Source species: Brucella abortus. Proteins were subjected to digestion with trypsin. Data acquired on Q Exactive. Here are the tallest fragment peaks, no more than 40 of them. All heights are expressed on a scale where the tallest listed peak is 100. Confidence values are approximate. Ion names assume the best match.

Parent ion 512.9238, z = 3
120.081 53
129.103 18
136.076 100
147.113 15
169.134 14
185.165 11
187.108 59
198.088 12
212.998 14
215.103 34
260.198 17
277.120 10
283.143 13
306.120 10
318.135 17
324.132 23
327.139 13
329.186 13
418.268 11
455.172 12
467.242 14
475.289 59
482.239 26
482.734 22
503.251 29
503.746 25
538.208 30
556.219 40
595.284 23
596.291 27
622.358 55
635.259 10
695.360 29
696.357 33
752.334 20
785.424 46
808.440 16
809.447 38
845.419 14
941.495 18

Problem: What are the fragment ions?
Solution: 147.113 [y1] | 260.198 [y2] | 418.268 [y4] | 475.289 [y5] | 622.358 [y6] | 785.424 [y7] | 324.132 [b3] | 455.172 [b4] | 556.219 [b5] | 327.139 [b6^2+] | 129.103 [y1-H2O] | 695.360 [y13-H2O^2+] | 306.120 [b3-H2O] | 538.208 [b5-H2O] | 635.259 [b6-H2O] | 318.135 [b6-H2O^2+] | 329.186 [int(GSAL)] | 120.081 [imm F] | 136.076 [imm Y]

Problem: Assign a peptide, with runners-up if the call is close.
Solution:
1. EGHMTPVYFGSALK, probability 0.99